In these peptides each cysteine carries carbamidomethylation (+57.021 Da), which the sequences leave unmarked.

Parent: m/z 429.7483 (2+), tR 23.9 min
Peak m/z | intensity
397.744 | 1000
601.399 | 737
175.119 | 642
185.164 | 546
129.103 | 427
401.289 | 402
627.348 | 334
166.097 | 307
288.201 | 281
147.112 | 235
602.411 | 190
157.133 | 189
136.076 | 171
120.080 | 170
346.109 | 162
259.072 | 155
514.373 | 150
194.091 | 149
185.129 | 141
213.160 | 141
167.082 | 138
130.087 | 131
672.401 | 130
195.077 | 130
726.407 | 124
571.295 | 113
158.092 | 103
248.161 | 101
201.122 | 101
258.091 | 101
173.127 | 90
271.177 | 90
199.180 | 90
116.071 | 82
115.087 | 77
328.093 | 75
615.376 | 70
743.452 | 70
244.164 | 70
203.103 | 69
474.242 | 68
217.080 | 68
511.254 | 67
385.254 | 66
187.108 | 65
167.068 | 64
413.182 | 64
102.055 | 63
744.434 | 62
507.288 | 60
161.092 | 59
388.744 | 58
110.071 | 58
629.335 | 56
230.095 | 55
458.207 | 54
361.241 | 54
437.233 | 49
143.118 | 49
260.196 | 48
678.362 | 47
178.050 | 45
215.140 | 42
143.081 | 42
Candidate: SPCILIR
Estimated confidence: firm
Not ruled out: none
Modifications: only the fixed ones | Molecular formula: C37H67N11O10S | Error: +3.2 ppm
Peak assignments: 158.092: y1-NH3, 167.082: b2-H2O, 175.119: y1, 271.177: y2-NH3, 288.201: y2, 401.289: y3, 458.207: b4, 514.373: y4, 571.295: b5

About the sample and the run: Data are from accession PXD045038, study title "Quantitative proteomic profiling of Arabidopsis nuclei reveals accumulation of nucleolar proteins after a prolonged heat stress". Species: Arabidopsis thaliana. Sample details: strain: Col-0; material: seedling nuclei; time: 15-day-old seedlings; medium: MS medium with 1% sucrose; extract: nuclear protein extract. Cleavage enzyme: trypsin. For these measurements the instrument was Q Exactive Plus.